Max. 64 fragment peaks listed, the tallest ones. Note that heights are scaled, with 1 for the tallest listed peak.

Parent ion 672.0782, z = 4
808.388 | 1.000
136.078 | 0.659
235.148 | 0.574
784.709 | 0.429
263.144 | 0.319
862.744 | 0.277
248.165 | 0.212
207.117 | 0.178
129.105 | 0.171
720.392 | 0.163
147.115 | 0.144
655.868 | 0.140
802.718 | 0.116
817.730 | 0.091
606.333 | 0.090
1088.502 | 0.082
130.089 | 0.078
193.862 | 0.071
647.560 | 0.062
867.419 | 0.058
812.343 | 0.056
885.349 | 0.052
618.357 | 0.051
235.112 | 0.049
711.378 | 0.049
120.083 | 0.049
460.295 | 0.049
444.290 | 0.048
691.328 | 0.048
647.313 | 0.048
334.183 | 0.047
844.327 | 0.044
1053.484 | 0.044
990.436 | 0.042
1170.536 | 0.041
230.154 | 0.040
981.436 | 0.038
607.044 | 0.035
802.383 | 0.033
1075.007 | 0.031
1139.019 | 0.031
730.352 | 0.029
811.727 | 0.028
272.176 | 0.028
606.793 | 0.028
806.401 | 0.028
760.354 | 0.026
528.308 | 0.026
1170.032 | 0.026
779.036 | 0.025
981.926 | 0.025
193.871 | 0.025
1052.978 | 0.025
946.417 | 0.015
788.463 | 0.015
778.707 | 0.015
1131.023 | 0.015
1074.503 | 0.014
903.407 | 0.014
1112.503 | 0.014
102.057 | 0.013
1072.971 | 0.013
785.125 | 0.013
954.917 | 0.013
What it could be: {"VYAYEGC(+57.02)FQQQ(+0.98)VINRVDPNKQK": "likely, 65%", "VYAYEGC(+57.02)FQQQVINRVDPNKQK selected as M+1": "unlikely, 15%"}
Peaks accounted for, assuming the first:
120.083  immonium F
130.089  y1-NH3
136.078  immonium Y
147.115  y1
606.333  y10++
647.313  y21++++
647.560  y21++++ isotope
655.868  y11++
711.378  y6-H2O
720.392  y12++
730.352  y18+++
784.709  y19+++
808.388  y20+++
862.744  y21+++

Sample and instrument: The sample under study is from Homo sapiens. Experimental condition: material: blood plasma; clinical group: obesity; extract: undepleted plasma digest. Frag. method: HCD.